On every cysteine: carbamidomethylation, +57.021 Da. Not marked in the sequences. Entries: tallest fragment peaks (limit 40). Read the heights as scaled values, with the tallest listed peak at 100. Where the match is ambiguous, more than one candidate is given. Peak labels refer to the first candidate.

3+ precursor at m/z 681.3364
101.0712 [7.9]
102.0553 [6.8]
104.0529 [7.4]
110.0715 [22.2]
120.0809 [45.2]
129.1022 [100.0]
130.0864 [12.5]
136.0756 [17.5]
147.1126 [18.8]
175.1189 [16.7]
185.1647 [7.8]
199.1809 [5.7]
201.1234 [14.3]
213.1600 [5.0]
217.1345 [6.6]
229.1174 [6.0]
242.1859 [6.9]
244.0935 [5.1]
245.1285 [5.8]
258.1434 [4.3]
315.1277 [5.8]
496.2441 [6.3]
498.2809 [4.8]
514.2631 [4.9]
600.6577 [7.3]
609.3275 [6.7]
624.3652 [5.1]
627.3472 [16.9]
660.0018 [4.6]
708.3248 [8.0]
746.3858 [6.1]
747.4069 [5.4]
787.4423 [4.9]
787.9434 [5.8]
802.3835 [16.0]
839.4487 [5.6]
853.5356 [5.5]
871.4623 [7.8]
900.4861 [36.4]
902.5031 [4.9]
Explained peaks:
  129.1022 y1-H2O
  120.0809 F immonium
  110.0715 H immonium
  147.1126 y1
  136.0756 Y immonium
  627.3472 b6
  802.3835 b14++
  130.0864 y1-NH3
  708.3248 y11++
  101.0712 Q immonium
  871.4623 b8
  104.0529 M immonium
  102.0553 E immonium
  609.3275 y5
  217.1345 PF-CO internal
  496.2441 y4
  746.3858 y6
  315.1277 AQD internal
  245.1285 PF internal
  244.0935 QD internal
  514.2631 b5
  660.0018 prec-CH4SO+++
  258.1434 y2-H2O
Assignment: KAQDALPFFM(+15.99)MHLGYEK
Certainty: uncertain
Competing matches: KAQDALPFFMM(+15.99)HLGYEK (uncertain)
Source protein: Cytoskeleton-associated protein 5 (CKAP5, Q14008) | Location: 1037-1053 | Organism: Homo sapiens | Observed mass: 2040.987 Da

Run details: The sample originates from Homo sapiens. Experimental condition: strain: primary erythroid progenitor (CFU-E) cells; material: whole cell lysate; clinical group: healthy donor; treatment: unstimulated, growth factor deprived; method: label-free LC-MS/MS, Q Exactive. The digesting enzyme was trypsin. The technique used to fragment the peptides was HCD.